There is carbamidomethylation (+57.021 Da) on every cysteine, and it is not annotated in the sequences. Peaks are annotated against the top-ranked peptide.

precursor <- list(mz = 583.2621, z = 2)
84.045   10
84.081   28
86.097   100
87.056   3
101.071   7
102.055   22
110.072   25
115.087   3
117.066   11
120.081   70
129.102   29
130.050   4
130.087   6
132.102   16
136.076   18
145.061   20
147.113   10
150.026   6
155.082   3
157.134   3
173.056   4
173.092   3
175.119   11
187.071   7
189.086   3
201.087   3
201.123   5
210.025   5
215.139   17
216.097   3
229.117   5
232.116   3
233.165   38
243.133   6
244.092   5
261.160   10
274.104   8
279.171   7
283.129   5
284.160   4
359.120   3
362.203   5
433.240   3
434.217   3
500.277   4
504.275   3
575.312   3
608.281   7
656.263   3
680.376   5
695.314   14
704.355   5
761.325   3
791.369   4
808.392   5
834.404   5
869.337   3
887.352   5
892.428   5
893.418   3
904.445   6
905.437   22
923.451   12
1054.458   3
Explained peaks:
y1	132.102
y2	279.171
y8	791.369
b2	145.061
b3	274.104
b7	656.263
b10	887.352
y2-18	261.160
b10-18	869.337
a2	117.066
int(GE)	187.071
int(TS)	189.086
Imm-E-18	84.045
Imm-L/I	86.097
Imm-E	102.055
Imm-H	110.072
Imm-F	120.081
Proposed sequence: SGETSGHSGSFL
Confidence: 75%
Close rivals: other (prob. 25%)

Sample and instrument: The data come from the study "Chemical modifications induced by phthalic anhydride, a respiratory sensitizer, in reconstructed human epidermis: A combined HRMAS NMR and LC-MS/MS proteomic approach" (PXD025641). The specimen is from Homo sapiens. The sample: material: reconstructed human epidermis; treatment: phthalic anhydride (13C). Peptides were produced with trypsin as the protease. Analysis was carried out on Q Exactive HF.